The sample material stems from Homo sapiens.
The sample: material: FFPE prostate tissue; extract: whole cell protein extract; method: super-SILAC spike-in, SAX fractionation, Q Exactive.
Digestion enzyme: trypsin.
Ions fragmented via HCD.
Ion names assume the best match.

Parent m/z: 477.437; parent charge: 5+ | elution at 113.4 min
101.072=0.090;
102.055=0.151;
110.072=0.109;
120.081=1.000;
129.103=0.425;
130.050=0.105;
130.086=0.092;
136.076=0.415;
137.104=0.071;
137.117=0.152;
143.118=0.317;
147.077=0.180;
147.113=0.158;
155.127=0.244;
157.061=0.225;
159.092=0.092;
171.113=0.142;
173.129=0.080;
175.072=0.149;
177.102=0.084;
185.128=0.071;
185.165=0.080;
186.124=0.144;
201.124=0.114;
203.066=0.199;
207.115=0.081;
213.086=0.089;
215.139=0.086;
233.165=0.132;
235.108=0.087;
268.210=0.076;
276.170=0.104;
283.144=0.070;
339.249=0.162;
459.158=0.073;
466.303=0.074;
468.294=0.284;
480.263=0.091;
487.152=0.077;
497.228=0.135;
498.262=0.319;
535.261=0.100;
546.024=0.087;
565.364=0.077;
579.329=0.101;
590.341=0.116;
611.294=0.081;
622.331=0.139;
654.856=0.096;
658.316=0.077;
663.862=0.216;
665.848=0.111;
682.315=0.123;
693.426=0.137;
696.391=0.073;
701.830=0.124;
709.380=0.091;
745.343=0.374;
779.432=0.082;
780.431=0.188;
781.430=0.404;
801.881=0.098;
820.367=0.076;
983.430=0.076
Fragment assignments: 147.11 is y1 | 820.37 is y7 | 983.43 is y8 | 658.32 is y11++ | 701.83 is y12++ | 745.34 is y13++ | 497.23 is y13+++ | 801.88 is y14++ | 203.07 is b2 | 535.26 is b5 | 682.32 is b6 | 129.10 is y1-H2O | 130.09 is y1-NH3 | 175.07 is a2 | 480.26 is internal FGKF | 102.06 is imm E | 120.08 is imm F | 136.08 is imm Y
Best hit: SDFGKFVLSSGKFYGDEEKDK
Reliability: 99%
Formula: C108H159N25O36 | Monoisotopic mass: 2382.1380 Da | Intensity explained: 39% | Bonds covered: 10 of 20 | Protein: Calreticulin (CALR, P27797) | Residues: 44-64 | Measured neutral mass: 2382.149 Da | Stretches of unproven order: S1-D2, F3-K5, G11-F13, G15-D20